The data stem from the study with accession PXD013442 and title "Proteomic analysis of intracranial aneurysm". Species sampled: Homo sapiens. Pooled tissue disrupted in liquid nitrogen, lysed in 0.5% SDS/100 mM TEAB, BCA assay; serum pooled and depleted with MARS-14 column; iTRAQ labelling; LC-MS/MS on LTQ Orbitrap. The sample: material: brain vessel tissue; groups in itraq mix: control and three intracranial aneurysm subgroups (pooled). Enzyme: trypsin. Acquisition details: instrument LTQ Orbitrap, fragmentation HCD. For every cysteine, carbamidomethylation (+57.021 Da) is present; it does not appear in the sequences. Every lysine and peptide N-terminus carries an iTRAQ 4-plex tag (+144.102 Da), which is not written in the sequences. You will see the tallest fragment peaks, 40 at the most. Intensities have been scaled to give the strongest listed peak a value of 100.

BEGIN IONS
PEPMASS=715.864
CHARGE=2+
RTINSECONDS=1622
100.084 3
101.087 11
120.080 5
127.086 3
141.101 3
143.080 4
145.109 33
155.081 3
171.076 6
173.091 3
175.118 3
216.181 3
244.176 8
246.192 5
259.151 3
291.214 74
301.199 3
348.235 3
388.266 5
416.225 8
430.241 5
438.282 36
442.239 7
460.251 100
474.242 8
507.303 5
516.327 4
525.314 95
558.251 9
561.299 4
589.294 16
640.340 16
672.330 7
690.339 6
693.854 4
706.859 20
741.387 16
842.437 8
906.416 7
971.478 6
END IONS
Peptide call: VTDETTDSFK, 99%
Molecular formula: C56[13C]6H99N13[15N]2O23; Calculated mass: 1429.7180 Da; Species: Homo sapiens; Neutral mass: 1429.713 Da
Ions assigned:
120.08: imm F
145.11: intact tag
216.18: a(1)
244.18: b(1)
291.21: y(1)
438.28: y(2)
442.24: b(3)-H2O
460.25: b(3)
507.30: y(3)-H2O
525.31: y(3)
561.30: a(4)
589.29: b(4)
640.34: y(4)
672.33: b(5)-H2O
690.34: b(5)
706.86: p-H2O^2
741.39: y(5)
842.44: y(6)
906.42: b(7)
971.48: y(7)